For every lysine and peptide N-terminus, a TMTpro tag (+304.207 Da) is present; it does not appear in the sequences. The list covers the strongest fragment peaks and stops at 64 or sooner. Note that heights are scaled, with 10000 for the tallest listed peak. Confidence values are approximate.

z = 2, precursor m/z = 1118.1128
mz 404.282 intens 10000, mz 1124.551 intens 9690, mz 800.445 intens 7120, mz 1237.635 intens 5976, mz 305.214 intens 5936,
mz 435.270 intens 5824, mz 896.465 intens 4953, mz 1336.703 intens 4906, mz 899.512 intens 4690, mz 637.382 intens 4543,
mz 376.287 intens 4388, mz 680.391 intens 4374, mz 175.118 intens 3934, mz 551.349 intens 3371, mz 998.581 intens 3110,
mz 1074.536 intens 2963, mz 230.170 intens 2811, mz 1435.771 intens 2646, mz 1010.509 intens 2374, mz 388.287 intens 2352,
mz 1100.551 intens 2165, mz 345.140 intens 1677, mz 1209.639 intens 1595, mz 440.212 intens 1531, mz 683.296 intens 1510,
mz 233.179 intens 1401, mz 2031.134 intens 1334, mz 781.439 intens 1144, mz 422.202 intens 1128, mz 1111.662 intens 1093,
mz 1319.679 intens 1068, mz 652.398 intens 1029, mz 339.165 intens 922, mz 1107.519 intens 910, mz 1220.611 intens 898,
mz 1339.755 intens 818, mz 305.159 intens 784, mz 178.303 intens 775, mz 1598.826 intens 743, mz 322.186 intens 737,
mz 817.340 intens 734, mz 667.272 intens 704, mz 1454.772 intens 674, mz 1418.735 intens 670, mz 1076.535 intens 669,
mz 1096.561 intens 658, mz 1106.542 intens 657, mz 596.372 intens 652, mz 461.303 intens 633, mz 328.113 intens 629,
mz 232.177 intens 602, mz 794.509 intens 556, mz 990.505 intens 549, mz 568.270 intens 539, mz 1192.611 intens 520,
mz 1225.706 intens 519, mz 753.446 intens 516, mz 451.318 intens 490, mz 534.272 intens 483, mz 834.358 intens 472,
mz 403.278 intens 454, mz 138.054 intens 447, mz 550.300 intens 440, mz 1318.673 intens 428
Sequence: VFETDNNIVVYKGE
Reliability: firm, 99%
Formula: C89[13C]14H161N19[15N]4O31; Calculated mass: 2234.2080 Da; Precursor mass error: +1.4 ppm; Share of listed intensity explained: 70%; Bond coverage: 12 of 13; Species: Mus musculus; Measured neutral mass: 2234.211 Da
Assigned peaks: b1 404.282, b7 1124.551, y4 800.445, b8 1237.635, whole tag 305.214, b5 896.465, b9 1336.703, y5 899.512, y3 637.382, a1 376.287, b3 680.391, b2 551.349, y6 998.581, b10 1435.771, b6 1010.509, a8 1209.639, b12 2031.134, b4 781.439, y7 1111.662, b9-NH3 1319.679, a3 652.398, b7-NH3 1107.519, b8-NH3 1220.611, y9 1339.755, b11 1598.826, y10 1454.772, b10-NH3 1418.735, a7 1096.561, b7-H2O 1106.542, int(YK) 596.372, int(VVYK) 794.509, y8 1225.706, a4 753.446

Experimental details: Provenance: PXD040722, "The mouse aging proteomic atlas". Sampled organism(s): Mus musculus. Sample details: strain: C57BL/6J; genotype: wild type; mixed in run: ages 6, 15, 24 and 30 months. Enzyme: trypsin. The mass spectrometer used for acquisition was Orbitrap Fusion Lumos.